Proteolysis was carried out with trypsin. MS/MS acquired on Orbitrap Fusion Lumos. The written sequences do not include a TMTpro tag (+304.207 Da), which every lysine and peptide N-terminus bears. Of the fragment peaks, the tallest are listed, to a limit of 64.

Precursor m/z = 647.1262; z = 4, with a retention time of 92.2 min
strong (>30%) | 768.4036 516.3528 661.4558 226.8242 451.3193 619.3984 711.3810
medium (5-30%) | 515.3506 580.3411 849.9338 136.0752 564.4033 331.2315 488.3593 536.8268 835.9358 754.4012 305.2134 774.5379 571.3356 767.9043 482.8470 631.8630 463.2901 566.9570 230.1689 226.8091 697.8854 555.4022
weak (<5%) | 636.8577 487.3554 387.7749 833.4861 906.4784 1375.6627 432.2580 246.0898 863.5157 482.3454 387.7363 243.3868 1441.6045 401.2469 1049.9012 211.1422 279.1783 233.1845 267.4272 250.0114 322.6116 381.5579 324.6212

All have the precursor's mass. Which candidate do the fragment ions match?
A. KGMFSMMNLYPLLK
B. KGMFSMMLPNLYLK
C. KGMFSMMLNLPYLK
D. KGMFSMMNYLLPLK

KGMFSMMNYLLPLK, labeled D. For the b and y ions, the match counts are 10 for A, 6 for B, 6 for C and 13 for D.

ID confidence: 99%
Fragment assignments:
ion	m/z
y1	451.32
y2	564.40
y3	661.46
y3^2	331.23
y4	774.54
y4^2	387.77
b3^2	463.29
b4^2	536.83
b5^2	580.34
b7^2	711.38
b8^2	768.40
b9^2	849.93
b10^2	906.48
b5-18^2	571.34
b6-18^2	636.86
int. LP	211.14
int. MN	246.09
immonium Y	136.08
intact tag	305.21